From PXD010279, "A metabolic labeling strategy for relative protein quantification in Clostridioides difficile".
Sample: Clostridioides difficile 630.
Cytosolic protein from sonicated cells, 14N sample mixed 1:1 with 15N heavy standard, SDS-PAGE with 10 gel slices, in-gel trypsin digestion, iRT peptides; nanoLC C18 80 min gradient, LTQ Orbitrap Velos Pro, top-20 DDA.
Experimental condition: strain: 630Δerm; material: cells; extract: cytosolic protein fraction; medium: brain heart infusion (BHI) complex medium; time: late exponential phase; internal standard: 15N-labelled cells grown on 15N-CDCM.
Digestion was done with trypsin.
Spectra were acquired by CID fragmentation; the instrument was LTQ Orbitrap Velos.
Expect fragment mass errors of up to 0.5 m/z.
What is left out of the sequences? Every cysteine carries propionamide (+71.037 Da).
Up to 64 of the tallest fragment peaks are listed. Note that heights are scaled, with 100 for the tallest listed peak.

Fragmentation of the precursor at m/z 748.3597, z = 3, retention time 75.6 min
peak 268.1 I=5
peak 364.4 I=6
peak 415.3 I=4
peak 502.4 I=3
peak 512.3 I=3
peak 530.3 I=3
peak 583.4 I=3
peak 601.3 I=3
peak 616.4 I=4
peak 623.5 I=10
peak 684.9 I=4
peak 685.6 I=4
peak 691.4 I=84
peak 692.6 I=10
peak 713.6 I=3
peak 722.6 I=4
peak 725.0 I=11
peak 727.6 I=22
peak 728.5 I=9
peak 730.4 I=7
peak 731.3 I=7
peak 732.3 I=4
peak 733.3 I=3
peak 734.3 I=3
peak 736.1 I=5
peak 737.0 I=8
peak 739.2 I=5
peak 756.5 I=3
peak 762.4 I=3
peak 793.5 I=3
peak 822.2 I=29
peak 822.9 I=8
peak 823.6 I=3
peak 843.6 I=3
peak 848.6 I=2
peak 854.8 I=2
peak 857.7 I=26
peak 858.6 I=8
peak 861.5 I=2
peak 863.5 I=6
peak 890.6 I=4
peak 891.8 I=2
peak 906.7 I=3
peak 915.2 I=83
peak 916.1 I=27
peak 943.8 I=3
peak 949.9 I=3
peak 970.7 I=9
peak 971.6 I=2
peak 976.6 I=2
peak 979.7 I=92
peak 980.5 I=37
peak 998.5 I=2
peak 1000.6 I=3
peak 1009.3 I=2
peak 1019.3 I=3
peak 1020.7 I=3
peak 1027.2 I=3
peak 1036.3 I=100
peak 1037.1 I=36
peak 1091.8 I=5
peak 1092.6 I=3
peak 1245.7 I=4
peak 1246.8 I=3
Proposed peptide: ATLEDAMEHPEEYPQLTIR, confident
Chemical formula: C97H151N25O34S
Calculated mass: 2242.0576 Da
Explained intensity: 67%
Bonds covered: 12 of 18
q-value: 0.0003
Source protein: Formate acetyltransferase (plfB, Q189V5)
Protein positions: 696-714
Taxon: Clostridioides difficile
Observed mass: 2242.057 Da
Peak labels: 1036.3 (y17++), 979.7 (y16++), 691.4 (y17+++ or y11++), 915.2 (y15++), 822.2 (y13++), 857.7 (y14++), 727.6 (y6+), 725.0 (y18+++), 623.5 (y10++), 970.7 (y16-H2O++), 728.5 (y6+ iso1), 268.1 (b3-H2O+), 1245.7 (y10+), 415.3 (b4+), 890.6 (y7+), 601.3 (b6+), 530.3 (b5+), 1246.8 (y10+ iso1), 502.4 (y4+), 756.5 (y12++), 512.3 (b5-H2O+), 861.5 (b8+), 998.5 (b9+)